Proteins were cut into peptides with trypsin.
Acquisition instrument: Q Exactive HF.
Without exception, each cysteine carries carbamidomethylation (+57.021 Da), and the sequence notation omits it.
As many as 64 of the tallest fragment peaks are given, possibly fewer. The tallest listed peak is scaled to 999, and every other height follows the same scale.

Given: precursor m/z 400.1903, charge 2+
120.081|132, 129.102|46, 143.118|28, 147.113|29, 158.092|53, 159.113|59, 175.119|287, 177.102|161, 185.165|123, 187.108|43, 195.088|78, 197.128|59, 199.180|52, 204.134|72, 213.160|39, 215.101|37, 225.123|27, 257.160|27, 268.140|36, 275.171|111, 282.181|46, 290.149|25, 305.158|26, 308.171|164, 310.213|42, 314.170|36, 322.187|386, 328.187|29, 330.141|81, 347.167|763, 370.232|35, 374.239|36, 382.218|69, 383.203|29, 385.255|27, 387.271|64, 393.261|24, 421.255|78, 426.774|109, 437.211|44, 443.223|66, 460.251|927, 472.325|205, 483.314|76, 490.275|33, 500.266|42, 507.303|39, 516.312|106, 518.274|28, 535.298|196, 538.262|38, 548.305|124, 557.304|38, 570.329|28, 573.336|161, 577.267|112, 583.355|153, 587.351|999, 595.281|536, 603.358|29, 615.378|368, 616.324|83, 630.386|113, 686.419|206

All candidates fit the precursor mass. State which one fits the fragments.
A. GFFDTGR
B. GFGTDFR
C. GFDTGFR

Answer: B

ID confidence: almost certain, 99%
Labelled peaks:
175.119,y1
322.187,y2
437.211,y3
538.262,y4
595.281,y5
158.092,y1-NH3
305.158,y2-NH3
577.267,y5-H2O
177.102,a2
120.081,imm F